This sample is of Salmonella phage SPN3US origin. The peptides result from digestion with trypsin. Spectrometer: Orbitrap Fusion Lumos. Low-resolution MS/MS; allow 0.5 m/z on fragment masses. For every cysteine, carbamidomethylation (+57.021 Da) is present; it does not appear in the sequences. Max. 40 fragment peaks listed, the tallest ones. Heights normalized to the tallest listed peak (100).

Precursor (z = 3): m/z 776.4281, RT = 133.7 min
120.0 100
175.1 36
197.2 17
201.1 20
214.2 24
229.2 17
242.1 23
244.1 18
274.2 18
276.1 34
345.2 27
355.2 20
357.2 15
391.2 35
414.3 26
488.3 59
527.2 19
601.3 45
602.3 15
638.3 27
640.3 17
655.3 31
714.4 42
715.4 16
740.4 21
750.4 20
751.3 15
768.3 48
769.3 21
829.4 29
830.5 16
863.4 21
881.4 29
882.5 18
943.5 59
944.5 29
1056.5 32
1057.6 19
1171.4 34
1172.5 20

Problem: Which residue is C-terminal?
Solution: Arginine, symbol R.

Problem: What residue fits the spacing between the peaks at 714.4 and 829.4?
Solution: The spacing comes out at 115.0. That corresponds to aspartate (D), residue mass 115.0.

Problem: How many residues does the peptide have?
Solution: A total of 21 residues.

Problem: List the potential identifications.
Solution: QIIGADGLIFQDLNDLIE[Methyl]AVR
Posterior probability: 0.90
Other candidates: none

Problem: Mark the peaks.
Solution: 120.0 is Imm-F; 175.1 is y1; 242.1 is b2; 274.2 is y2; 345.2 is y3; 355.2 is b3; 488.3 is y4; 601.3 is y5; 602.3 is y5 iso1; 638.3 is b7-NH3; 655.3 is b7; 714.4 is y6; 715.4 is y6 iso1; 740.4 is a8; 768.3 is b8; 769.3 is b8 iso1; 829.4 is y7; 830.5 is y7 iso1; 881.4 is b9; 882.5 is b9 iso1; 943.5 is y8; 944.5 is y8 iso1; 1056.5 is y9; 1057.6 is y9 iso1; 1171.4 is y10; 1172.5 is y10 iso1

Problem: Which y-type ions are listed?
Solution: y1, y2, y3, y4, y5, y6, y7, y8, y9 and y10.

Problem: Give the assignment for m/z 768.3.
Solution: For m/z 768.3, the assignment is b8: the first 8 residues (QIIGADGL), charge 1+.

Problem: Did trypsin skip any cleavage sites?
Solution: Zero missed sites.

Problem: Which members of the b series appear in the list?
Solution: b2, b3, b7, b8 and b9.